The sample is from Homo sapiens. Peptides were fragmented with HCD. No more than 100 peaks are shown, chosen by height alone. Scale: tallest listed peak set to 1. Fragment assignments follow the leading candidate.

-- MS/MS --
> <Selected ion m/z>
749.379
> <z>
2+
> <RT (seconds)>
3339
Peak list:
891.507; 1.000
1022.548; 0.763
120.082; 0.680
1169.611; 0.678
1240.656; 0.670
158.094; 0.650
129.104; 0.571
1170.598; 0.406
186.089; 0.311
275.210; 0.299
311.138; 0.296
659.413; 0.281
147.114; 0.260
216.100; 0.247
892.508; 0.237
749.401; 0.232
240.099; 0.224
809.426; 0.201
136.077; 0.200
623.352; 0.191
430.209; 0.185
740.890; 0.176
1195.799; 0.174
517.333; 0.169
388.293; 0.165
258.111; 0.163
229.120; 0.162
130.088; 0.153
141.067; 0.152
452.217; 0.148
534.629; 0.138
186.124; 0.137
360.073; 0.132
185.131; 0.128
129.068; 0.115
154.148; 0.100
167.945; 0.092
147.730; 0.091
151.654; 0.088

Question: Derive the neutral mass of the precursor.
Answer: In daltons, 1496.743, from (m/z − 1.00728) × 2.

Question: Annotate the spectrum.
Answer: immonium F at 120.082 | y1-H2O at 129.104 | y1-NH3 at 130.088 | y1 at 147.114 | b2-H2O at 240.099 | b2 at 258.111 | y2 at 275.210 | b3-H2O at 311.138 | y3 at 388.293 | y4 at 517.333 | y6 at 659.413 | y8 at 891.507 | y8 13C at 892.508 | y9 at 1022.548 | y10 at 1169.611 | y11 at 1240.656

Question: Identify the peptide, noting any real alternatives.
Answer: EQAFMTMAAEIKK
ID confidence: firm
Could also be: none

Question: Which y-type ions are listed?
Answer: y1, y2, y3, y4, y6, y8, y9, y10 and y11.

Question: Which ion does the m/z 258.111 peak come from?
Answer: The annotation at m/z 258.111 is b2, which stands for the first 2 residues (EQ), charge 1+.

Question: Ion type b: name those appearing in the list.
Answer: b2.

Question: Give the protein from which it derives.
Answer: Ras-related protein Rab-1B (RAB1B, Q9H0U4), residues 159 to 171; it is shared, with other genes numbering 1.